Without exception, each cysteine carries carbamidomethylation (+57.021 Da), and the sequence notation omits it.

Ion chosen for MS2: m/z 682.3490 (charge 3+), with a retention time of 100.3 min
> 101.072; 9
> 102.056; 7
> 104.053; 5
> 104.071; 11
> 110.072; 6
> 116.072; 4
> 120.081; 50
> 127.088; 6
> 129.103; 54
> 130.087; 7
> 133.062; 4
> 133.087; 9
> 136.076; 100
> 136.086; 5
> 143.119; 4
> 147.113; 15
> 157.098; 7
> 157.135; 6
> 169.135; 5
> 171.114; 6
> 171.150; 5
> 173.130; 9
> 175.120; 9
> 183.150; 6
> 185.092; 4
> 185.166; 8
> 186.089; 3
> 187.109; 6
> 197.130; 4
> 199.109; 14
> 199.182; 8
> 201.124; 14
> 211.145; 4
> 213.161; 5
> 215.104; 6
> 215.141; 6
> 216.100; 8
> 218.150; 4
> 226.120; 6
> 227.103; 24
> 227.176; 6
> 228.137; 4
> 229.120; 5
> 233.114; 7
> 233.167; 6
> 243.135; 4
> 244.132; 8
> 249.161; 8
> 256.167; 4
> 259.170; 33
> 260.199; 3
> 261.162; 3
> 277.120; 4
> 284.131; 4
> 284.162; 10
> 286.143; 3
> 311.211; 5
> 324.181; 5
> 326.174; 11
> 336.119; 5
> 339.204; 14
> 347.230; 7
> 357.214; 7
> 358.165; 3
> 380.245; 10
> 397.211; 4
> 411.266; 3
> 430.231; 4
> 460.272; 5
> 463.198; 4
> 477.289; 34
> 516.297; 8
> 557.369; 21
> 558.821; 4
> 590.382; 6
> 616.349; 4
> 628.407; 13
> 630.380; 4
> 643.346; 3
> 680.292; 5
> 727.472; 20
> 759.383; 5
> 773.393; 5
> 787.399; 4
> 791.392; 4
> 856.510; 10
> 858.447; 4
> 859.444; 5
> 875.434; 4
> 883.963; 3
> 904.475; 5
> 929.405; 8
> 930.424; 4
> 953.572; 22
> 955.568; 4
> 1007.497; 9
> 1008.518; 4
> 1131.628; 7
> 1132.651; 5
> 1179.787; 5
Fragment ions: 102.056 immonium E | 120.081 immonium F | 129.103 y1-H2O | 130.087 y1-NH3 | 136.076 immonium Y | 147.113 y1 | 286.143 internal GDI | 326.174 internal PEV | 336.119 b3 | 347.230 y3 | 358.165 internal DIE | 397.211 internal PEVA | 477.289 y9++ | 557.369 y5 | 558.821 y10++ | 628.407 y6 | 727.472 y7 | 856.510 y8 | 929.405 b8 | 953.572 y9
Possible peptides:
1) YGDIEFGFYPEVAPITVK (0.99)
Modifications: none | Explained intensity: 44% | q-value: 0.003 | Observed mass: 2044.025 Da

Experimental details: Organism: Marchantia polymorpha. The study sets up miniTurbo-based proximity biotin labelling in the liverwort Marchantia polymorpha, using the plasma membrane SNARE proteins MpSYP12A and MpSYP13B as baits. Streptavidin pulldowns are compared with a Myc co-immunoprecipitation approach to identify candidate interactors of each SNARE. Proteolysis was carried out with trypsin. Spectra were acquired by HCD fragmentation; the instrument was Q Exactive.